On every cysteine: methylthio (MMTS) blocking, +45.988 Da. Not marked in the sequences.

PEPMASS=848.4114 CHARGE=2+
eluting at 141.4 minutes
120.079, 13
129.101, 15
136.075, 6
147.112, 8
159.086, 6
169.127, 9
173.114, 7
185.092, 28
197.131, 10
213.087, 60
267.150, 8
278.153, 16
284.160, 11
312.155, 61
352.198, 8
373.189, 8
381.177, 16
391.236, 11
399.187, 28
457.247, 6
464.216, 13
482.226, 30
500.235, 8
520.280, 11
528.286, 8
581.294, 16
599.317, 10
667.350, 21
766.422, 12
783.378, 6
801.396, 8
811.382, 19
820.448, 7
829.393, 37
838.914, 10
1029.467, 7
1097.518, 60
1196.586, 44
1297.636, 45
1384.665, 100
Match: DPVSTVDSEVFEIMK
Assignment confidence: very high, 99%
Competing matches: none
Modified residues: none | Elemental formula: C74H118N16O27S | Calculated monoisotopic mass: 1694.8073 Da | Precursor mass error: +0.6 ppm | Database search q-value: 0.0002 | Protein's organism: Heligmosomoides polygyrus | Measured neutral mass: 1694.808 Da
Assignments:
120.079: imm F
129.101: y1-H2O
147.112: y1
185.092: a2
213.087: b2
278.153: y2
284.160: a3
312.155: b3
381.177: b4-H2O
391.236: y3
399.187: b4
482.226: b5-H2O
500.235: b5
520.280: y4
581.294: b6-H2O
667.350: y5
766.422: y6
1029.467: b10
1097.518: y9
1196.586: y10
1297.636: y11
1384.665: y12

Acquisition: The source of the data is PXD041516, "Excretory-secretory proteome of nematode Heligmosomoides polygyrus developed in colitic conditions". The sample was obtained from Heligmosomoides polygyrus bakeri. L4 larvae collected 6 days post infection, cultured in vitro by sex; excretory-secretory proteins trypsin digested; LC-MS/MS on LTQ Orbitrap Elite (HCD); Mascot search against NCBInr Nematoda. Sample details: material: excretory-secretory products; time: L4 stage (6 days post infection). Digestion was done with trypsin. For these measurements the instrument was LTQ Orbitrap Elite.